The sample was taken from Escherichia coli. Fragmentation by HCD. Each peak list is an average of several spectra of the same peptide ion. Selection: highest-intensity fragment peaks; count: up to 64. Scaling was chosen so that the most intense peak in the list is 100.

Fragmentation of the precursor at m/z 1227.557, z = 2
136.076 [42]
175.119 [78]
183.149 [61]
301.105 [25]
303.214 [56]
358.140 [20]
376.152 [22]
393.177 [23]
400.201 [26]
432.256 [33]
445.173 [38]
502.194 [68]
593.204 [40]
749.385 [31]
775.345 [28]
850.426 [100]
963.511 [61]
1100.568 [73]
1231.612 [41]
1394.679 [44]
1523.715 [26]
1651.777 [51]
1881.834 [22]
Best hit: Q[-17.0265]TYC[+57.0215]GPIGAEYMHITSTEEKR (firm, 99%)
Modified residues: cyclisation to pyroglutamate on Q1 and carbamidomethylation on C4; Monoisotopic mass: 2453.0991 Da; Organism: Escherichia coli; Stretches of unproven order: Q1-Y3, C4-G5, P6-I7, G8-A9, S16-E18
Fragment matches:
850.426 → y7
175.119 → y1
1100.568 → y9
963.511 → y8
303.214 → y2
1651.777 → y14
1394.679 → y11
136.076 → Y immonium
1231.612 → y10
593.204 → b5
432.256 → y3
749.385 → y6
1523.715 → y12
376.152 → b3
358.140 → b3-H2O